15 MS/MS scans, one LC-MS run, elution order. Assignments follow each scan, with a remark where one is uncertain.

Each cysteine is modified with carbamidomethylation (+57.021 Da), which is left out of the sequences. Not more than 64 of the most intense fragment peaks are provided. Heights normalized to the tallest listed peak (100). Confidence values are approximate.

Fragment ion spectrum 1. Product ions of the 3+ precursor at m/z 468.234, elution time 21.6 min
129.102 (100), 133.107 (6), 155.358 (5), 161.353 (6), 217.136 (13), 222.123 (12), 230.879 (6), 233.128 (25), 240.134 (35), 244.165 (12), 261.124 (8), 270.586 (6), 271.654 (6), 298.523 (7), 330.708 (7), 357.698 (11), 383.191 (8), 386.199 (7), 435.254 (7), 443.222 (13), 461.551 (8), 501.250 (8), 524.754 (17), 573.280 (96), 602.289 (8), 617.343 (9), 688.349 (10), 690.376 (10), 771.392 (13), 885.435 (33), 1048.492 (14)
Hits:
1. EKPYNGGRPCPK, probability 99%
Precursor neutral mass: 1401.680 Da
Interpreted peaks:
  129.102 y1-H2O
  233.128 internal PY-CO
  240.134 b2-H2O
  244.165 y2
  261.124 internal PY
  386.199 y7^2+
  443.222 y8^2+
  501.250 y4
  524.754 y9^2+
  573.280 y10^2+
  771.392 y7
  885.435 y8
  1048.492 y9

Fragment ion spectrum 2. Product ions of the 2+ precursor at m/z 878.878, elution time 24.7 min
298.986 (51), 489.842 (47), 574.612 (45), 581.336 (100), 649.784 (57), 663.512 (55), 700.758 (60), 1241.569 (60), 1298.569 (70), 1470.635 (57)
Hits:
1. SAQGDGPTSGHWDGGAEK, probability 60%
Precursor neutral mass: 1755.741 Da
Interpreted peaks:
  649.784 y13^2+
  1241.569 y12
  1298.569 y13
  1470.635 y15

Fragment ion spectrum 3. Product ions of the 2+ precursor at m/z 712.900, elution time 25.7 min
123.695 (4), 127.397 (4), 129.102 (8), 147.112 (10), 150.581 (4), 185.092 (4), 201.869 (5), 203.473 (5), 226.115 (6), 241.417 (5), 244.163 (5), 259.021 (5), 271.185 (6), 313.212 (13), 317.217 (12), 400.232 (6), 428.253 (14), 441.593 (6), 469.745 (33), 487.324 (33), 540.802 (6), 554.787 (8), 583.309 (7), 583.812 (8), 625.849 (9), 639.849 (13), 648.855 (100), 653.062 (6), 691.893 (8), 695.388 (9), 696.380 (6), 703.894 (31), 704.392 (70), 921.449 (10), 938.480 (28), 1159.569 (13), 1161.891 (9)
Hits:
1. RREPVGQDAVGLK, probability 99%
Source protein: Neurogenic locus notch homolog protein 2 (NOTCH2, Q04721)
Precursor neutral mass: 1423.785 Da
Interpreted peaks:
  129.102 y1-H2O
  147.112 y1
  313.212 b2
  317.217 y3
  469.745 b8^2+
  487.324 y5
  554.787 b10^2+
  583.309 b11^2+
  583.812 b11^2+ iso1
  625.849 y12-H2O^2+
  639.849 b12^2+
  695.388 b6
  703.894 p-H2O^2+
  704.392 p-NH3^2+
  921.449 b8-NH3
  938.480 b8

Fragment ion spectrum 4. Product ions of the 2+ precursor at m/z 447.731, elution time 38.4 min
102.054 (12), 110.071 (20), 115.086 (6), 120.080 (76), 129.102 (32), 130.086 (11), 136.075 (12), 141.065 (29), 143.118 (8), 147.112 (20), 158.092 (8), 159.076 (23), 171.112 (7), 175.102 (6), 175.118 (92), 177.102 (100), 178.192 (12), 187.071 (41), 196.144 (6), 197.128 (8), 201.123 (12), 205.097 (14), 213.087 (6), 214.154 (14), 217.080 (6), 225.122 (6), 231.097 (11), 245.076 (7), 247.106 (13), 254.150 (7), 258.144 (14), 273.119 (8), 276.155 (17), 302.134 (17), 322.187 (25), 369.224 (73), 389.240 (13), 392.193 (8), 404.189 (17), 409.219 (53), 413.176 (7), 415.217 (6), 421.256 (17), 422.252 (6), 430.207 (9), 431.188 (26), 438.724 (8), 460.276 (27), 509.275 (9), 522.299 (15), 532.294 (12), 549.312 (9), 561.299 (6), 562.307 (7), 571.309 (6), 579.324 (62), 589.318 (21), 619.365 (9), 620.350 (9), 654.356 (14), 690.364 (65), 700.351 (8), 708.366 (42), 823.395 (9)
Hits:
1. GFTEALEK, probability 99%
Source protein: Peroxisomal acyl-coenzyme A oxidase 2 (ACOX2, Q99424)
Precursor neutral mass: 893.447 Da
Interpreted peaks:
  102.054 imm(E)
  120.080 imm(F)
  129.102 y1-H2O
  130.086 y1-NH3
  147.112 y1
  177.102 a2
  205.097 b2
  258.144 y2-H2O
  276.155 y2
  302.134 internal TEA
  389.240 y3
  415.217 internal TEAL
  438.724 p-H2O^2+
  460.276 y4
  571.309 y5-H2O
  589.318 y5
  690.364 y6

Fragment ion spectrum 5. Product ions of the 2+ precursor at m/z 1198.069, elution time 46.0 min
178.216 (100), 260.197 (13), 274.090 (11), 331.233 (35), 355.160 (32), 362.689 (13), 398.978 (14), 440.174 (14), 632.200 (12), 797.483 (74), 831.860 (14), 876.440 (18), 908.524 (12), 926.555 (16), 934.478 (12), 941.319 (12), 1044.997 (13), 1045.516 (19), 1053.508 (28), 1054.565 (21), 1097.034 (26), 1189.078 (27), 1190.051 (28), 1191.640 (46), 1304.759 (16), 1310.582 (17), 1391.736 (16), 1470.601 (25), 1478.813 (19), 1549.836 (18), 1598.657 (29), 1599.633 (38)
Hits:
1. SDSPAADSDASSLHEQPQQIAIK, probability 90%
Source protein: Microfibrillar-associated protein 3-like (MFAP3L, O75121)
Precursor neutral mass: 2394.123 Da
Interpreted peaks:
  260.197 y2
  331.233 y3
  355.160 internal EQP
  440.174 b5-H2O
  797.483 y7
  876.440 y16^2+
  908.524 y8-NH3
  1044.997 y20-NH3^2+
  1053.508 y20^2+
  1097.034 y21^2+
  1189.078 p-H2O^2+
  1191.640 y10
  1470.601 b15
  1478.813 y13
  1549.836 y14
  1598.657 b16

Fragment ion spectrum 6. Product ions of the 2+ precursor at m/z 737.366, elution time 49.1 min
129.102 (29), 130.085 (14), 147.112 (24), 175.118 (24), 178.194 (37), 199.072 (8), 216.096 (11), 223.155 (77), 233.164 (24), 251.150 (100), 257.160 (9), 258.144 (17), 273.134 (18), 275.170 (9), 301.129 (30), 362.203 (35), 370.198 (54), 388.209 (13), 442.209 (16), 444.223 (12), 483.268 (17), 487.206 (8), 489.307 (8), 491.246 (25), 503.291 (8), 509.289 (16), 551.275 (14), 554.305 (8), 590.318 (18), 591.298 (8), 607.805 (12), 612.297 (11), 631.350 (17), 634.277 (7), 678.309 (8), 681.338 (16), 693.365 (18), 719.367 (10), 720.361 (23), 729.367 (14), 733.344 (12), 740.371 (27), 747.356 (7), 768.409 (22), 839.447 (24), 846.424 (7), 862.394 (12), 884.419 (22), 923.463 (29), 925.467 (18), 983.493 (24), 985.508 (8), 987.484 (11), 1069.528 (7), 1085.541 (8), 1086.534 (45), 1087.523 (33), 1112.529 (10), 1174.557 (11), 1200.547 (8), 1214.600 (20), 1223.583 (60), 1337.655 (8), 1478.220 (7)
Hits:
1. HLHYWFVESQK, probability 99%
Source protein: Lysosomal protective protein (CTSA, P10619)
Precursor neutral mass: 1472.717 Da
Interpreted peaks:
  129.102 y1-H2O
  130.085 y1-NH3
  147.112 y1
  216.096 internal SQ
  223.155 a2
  251.150 b2
  257.160 y2-H2O
  258.144 y2-NH3
  273.134 internal HY-CO
  275.170 y2
  301.129 internal HY
  362.203 y3
  370.198 b3-H2O
  388.209 b3
  487.206 internal HYW
  491.246 y4
  551.275 b4
  590.318 y5
  612.297 y9^2+
  634.277 internal HYWF
  719.367 y6-H2O
  720.361 y6-NH3
  884.419 b6
  923.463 y7
  983.493 b7
  1086.534 y8
  1112.529 b8
  1223.583 y9

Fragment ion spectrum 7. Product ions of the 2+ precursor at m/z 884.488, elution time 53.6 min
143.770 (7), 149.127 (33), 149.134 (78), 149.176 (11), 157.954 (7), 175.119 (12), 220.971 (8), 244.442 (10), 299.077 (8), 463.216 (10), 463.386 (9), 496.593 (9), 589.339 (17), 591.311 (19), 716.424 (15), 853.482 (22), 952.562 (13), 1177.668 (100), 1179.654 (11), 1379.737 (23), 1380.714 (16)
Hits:
1. KFLSDPQVHTVLVER, probability 90%
Source protein: Cytoplasmic dynein 1 heavy chain 1 (DYNC1H1, Q14204)
Precursor neutral mass: 1766.961 Da
Interpreted peaks:
  175.119 y1
  463.216 internal FLSD
  589.339 y10^2+
  591.311 b5
  716.424 y6
  853.482 y7
  952.562 y8
  1177.668 y10
  1379.737 y12

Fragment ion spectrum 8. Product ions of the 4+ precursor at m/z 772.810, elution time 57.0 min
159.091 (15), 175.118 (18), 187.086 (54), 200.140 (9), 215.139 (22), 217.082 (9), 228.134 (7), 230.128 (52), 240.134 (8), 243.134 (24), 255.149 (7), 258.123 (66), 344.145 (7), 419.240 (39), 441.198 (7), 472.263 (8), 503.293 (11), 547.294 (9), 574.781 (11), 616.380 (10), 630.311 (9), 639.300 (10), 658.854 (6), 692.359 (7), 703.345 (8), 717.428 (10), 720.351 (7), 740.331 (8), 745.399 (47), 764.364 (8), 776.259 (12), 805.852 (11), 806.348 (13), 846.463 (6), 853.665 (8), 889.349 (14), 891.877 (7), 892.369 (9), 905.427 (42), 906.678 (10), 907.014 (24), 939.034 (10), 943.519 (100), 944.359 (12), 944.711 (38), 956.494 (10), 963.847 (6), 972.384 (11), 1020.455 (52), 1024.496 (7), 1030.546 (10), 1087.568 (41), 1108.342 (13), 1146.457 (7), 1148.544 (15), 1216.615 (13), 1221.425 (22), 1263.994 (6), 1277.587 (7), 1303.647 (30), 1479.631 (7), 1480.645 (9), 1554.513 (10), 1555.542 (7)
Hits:
1. AWLCDRDNDCGDMSDEKDCPTQPFR, probability 99%
Source protein: Low-density lipoprotein receptor-related protein 2 (LRP2, P98164)
Precursor neutral mass: 3087.211 Da
Interpreted peaks:
  159.091 imm(W)
  175.118 y1
  230.128 a2
  258.123 b2
  419.240 y3
  547.294 y4
  574.781 y9^2+
  639.300 y10^2+
  740.331 y12^2+
  745.399 y6
  805.852 y13^2+
  806.348 y13^2+ iso1
  891.877 y15^2+
  905.427 y7
  906.678 y22^3+
  907.014 y22^3+ iso1
  944.359 y23^3+
  1020.455 y8
  1146.457 b9
  1148.544 y9
  1277.587 y10
  1479.631 y12
  1480.645 y12 iso1

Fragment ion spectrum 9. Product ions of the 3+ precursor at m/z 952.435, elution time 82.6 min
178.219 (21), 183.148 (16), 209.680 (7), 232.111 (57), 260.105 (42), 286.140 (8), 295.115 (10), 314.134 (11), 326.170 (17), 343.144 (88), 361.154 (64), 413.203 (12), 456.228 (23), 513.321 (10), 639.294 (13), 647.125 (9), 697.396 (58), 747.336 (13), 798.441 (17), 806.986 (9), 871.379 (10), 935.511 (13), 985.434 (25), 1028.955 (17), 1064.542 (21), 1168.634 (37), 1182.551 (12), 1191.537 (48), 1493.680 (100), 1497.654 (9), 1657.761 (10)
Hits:
1. CVTLPLDSPESYPCGDEHTPSPIAGR, probability 90%
Source protein: Plexin-B3 (PLXNB3, Q9ULL4)
Precursor neutral mass: 2854.283 Da
Interpreted peaks:
  232.111 a2
  260.105 b2
  286.140 internal TPS
  314.134 internal SPE
  326.170 internal PLD
  343.144 b3-H2O
  361.154 b3
  413.203 internal PLDS
  456.228 b4-H2O
  513.321 y5
  639.294 internal PLDSPE
  697.396 y7
  747.336 y14^2+
  798.441 y8
  935.511 y9
  985.434 y18^2+
  1028.955 y19^2+
  1064.542 y10
  1182.551 y22-H2O^2+
  1191.537 y22^2+
  1493.680 y14

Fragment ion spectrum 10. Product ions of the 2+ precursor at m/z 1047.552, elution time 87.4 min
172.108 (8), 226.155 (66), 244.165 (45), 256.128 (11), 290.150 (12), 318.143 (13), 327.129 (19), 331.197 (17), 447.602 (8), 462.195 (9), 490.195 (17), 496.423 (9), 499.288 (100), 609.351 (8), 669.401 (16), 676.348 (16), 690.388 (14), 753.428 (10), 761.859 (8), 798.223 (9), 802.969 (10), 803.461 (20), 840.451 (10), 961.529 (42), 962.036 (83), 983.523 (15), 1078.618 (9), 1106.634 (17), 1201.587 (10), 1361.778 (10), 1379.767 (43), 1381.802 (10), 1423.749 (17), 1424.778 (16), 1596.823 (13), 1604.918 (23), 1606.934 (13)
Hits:
1. GDPGYPKPISVWQGIPASPK, probability 90%
Source protein: Matrix metalloproteinase-15 (MMP15, P51511)
Precursor neutral mass: 2093.089 Da
Interpreted peaks:
  226.155 y2-H2O
  244.165 y2
  256.128 internal PAS
  318.143 internal PGY
  327.129 b4
  331.197 y3
  462.195 a5
  490.195 b5
  499.288 y5
  690.388 y13^2+
  802.969 y15^2+
  961.529 y18^2+
  962.036 y18^2+ iso1
  983.523 y9
  1379.767 y13
  1604.918 y15

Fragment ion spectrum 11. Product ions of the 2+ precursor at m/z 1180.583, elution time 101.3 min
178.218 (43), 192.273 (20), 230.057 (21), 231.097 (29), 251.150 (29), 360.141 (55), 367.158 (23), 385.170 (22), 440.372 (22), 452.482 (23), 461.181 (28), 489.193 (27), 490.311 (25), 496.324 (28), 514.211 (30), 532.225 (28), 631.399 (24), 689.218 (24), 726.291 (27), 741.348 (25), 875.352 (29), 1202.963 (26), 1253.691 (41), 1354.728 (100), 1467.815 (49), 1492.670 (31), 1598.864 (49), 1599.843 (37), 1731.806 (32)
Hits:
1. TEETATEMLTSELQTQAHVIK, probability 90%
Source protein: A-kinase anchor protein 12 (AKAP12, Q02952)
Precursor neutral mass: 2359.151 Da
Interpreted peaks:
  231.097 b2
  360.141 b3
  461.181 b4
  496.324 y4
  514.211 b5-H2O
  532.225 b5
  875.352 b8-H2O
  1253.691 y11
  1354.728 y12
  1467.815 y13
  1598.864 y14

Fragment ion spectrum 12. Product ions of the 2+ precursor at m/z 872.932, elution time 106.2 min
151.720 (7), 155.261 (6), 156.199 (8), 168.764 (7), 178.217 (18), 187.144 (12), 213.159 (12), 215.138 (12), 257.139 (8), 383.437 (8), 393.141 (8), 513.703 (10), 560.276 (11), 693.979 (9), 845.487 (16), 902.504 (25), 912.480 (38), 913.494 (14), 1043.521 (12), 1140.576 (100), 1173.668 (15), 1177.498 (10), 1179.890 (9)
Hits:
1. VLDNYPMPIGHFWR, probability 90%
Source protein: Matrix metalloproteinase-15 (MMP15, P51511)
Precursor neutral mass: 1743.849 Da
Interpreted peaks:
  213.159 b2
  393.141 internal DNY
  912.480 y7
  1043.521 b9
  1140.576 y9

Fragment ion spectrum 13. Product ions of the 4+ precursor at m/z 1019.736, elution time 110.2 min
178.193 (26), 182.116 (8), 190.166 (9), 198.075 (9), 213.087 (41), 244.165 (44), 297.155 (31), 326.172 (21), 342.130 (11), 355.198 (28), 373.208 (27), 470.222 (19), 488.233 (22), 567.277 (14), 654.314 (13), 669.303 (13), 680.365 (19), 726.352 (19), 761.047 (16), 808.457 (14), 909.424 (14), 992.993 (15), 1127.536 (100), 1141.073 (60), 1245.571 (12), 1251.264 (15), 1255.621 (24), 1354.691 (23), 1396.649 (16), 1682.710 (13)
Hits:
1. IPDPSAVKPEDWDESEPAQIEDSSVVKPAGWLDDEPK, probability 90%
Source protein: Calmegin (CLGN, O14967)
Precursor neutral mass: 4074.915 Da
Interpreted peaks:
  213.087 internal PD
  244.165 y2
  297.155 internal PAQ
  326.172 b3
  342.130 internal PED
  355.198 y3-H2O
  373.208 y3
  470.222 y4-H2O
  488.233 y4
  567.277 internal PDPSAV
  680.365 b7
  761.047 y21^3+
  808.457 b8
  992.993 y18^2+
  1127.536 y10
  1141.073 y21^2+
  1255.621 y11
  1354.691 y12

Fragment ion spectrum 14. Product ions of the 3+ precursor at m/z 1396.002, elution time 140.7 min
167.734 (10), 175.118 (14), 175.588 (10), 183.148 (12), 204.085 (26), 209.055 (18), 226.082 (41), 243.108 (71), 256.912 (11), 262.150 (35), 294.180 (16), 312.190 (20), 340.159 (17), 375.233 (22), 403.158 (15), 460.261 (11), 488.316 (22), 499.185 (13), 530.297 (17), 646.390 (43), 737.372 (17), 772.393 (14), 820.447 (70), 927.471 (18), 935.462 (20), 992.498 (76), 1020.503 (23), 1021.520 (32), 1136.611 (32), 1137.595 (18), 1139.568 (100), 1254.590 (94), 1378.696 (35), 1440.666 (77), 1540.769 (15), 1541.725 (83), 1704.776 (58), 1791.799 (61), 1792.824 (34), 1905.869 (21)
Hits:
1. NQPLTFALQLHDPSGYLAEADLSYTWDFGDSSGTLISR, probability 90%
Source protein: Melanocyte protein PMEL (PMEL, P40967)
Precursor neutral mass: 4184.984 Da
Interpreted peaks:
  175.118 y1
  226.082 b2-NH3
  243.108 b2
  262.150 y2
  294.180 internal PLT-H2O
  312.190 internal PLT
  340.159 b3
  375.233 y3
  403.158 internal TWD
  488.316 y4
  530.297 internal PLTFA
  646.390 y6
  772.393 b7
  820.447 y8
  935.462 y9
  992.498 y10
  1139.568 y11
  1254.590 y12
  1378.696 b12
  1440.666 y13
  1541.725 y14
  1704.776 y15
  1791.799 y16

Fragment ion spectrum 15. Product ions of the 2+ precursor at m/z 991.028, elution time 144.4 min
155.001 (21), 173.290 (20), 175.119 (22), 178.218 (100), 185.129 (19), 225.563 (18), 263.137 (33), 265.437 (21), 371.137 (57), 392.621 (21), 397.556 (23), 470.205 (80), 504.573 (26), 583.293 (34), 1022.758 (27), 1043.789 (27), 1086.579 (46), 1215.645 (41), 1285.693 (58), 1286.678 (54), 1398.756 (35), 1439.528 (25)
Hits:
1. (-17.03)-QMQVLLAQVQNSEQLLR, probability 90%
Source protein: Rab GTPase-binding effector protein 2 (RABEP2, Q9H5N1)
Precursor neutral mass: 1980.041 Da
Interpreted peaks:
  175.119 y1
  185.129 internal LA
  371.137 b3
  470.205 b4
  583.293 b5
  1086.579 y9
  1285.693 y11
  1398.756 y12

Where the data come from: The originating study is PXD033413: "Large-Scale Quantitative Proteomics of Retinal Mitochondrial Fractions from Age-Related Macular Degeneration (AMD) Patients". The sample was obtained from Homo sapiens. Sample conditions: material: retinal pigment epithelium, organelle-enriched fraction; clinical group: no AMD (Minnesota Grading System stage 1). The enzyme used for digestion was trypsin. Source instrument: Orbitrap Fusion Lumos.